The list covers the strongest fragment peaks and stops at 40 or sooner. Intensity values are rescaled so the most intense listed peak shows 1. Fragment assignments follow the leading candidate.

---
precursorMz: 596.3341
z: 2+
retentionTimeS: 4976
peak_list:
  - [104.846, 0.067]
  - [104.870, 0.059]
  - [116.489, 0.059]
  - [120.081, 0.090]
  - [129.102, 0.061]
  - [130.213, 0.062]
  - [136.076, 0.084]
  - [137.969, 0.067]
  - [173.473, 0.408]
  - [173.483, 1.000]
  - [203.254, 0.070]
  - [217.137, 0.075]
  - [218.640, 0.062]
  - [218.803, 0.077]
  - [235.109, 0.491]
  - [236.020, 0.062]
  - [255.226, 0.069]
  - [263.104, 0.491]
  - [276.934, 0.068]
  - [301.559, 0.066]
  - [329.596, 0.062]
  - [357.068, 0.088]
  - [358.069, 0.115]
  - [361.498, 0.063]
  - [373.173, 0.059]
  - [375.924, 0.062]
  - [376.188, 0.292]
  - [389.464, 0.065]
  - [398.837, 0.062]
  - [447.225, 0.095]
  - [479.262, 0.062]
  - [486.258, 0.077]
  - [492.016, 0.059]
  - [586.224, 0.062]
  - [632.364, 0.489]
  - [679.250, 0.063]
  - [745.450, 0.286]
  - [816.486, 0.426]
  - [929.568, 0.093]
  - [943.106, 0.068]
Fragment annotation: 632.364 = y6, 745.450 = y7 +I, 816.486 = y8 +A, 929.568 = y9 +I, 263.104 = b2 +DF, 376.188 = b3 +I, 447.225 = b4 +A, 129.102 = y1-18, 235.109 = a2, 373.173 = internal-GTDV, 120.081 = F immonium
Likeliest peptide: DFIAIGTDVLK
P(correct): 80%
Competing matches: none
Measured neutral mass: 1190.654 Da

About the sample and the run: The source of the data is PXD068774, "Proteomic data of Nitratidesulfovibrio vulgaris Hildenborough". The material is from Nitratidesulfovibrio vulgaris str. Hildenborough. Digested with trypsin. Fragmentation by HCD; spectra measured on Orbitrap Fusion.